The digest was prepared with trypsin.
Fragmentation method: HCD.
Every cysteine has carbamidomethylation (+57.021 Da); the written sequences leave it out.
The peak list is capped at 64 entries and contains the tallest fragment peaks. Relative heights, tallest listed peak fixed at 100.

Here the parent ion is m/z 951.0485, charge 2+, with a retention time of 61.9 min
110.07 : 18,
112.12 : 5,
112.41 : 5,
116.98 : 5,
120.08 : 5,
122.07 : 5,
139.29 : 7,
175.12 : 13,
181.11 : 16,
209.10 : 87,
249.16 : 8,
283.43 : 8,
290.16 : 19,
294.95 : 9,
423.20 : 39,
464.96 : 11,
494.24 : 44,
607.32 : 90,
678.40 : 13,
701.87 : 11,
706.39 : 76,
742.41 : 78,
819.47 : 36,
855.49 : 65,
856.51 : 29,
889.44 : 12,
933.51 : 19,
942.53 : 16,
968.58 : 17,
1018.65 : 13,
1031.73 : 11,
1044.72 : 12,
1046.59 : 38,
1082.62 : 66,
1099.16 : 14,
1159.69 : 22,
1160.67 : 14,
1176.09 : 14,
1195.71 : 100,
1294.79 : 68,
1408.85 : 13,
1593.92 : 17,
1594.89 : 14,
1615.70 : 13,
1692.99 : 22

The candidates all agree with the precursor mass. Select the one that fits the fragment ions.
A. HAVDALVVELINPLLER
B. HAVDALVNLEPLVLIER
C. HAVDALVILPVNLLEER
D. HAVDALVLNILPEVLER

Best fit: D
b and y ions matched to peaks: 11 for A, 12 for B, 13 for C and 18 for D.

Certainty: confident
Fragment assignments:
  175.12 y1
  742.41 y6
  855.49 y7
  968.58 y8
  1082.62 y9
  1195.71 y10
  1294.79 y11
  1593.92 y14
  1692.99 y15
  209.10 b2
  423.20 b4
  494.24 b5
  607.32 b6
  706.39 b7
  819.47 b8
  933.51 b9
  1046.59 b10
  1159.69 b11
  290.16 b3-H2O
  181.11 a2
  678.40 a7
  942.53 p-NH3++
  110.07 H immonium